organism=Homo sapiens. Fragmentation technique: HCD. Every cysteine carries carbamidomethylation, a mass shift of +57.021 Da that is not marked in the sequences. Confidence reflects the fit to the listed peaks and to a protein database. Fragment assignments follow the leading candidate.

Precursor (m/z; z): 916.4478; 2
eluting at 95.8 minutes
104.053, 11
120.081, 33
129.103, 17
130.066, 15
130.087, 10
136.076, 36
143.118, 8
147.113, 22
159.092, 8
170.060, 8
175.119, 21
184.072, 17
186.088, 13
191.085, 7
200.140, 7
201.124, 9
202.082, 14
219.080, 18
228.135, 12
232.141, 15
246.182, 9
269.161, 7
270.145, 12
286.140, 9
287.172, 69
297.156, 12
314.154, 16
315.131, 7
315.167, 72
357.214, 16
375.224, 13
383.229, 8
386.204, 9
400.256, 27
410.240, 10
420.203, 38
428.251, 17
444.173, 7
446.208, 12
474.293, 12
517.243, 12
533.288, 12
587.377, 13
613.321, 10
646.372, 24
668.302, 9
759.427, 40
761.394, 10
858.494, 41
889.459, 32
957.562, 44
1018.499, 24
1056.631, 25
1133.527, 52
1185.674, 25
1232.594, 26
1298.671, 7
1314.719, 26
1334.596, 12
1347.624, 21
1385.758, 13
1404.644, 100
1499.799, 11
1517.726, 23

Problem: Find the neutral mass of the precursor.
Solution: 1830.881 Da, found by subtracting 1.00728 from the m/z and multiplying the difference by 2.

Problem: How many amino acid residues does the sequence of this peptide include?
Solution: Its length is 19 residues.

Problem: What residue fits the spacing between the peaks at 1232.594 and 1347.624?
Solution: The step is 115.030; aspartate (D) has residue mass 115.027 and matches it.

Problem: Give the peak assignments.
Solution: 175.119 -> y1 +R | 232.141 -> y2 +G | 420.203 -> y4 +GM | 533.288 -> y5 +L | 646.372 -> y6 +L | 761.394 -> y7 +D | 889.459 -> y9 +GA | 1018.499 -> y10 +E | 1133.527 -> y11 +D | 1232.594 -> y12 +V | 1347.624 -> y13 +D | 1404.644 -> y14 +G | 1517.726 -> y15 +I | 202.082 -> b3 +GSG | 315.167 -> b4 +L | 428.251 -> b5 +I | 184.072 -> b3-H2O | 297.156 -> b4-H2O | 410.240 -> b5-H2O | 287.172 -> a4 | 400.256 -> a5 | 286.140 -> int IGD | 104.053 -> imm(M)

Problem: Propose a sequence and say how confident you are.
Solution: GSGLIGDVDEGADLLGMGR
Chance of being right: 99%

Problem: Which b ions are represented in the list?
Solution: b3, b4 and b5.

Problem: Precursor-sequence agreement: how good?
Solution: The calculated m/z equals 916.4464; accordingly, the error equals +1.6 ppm.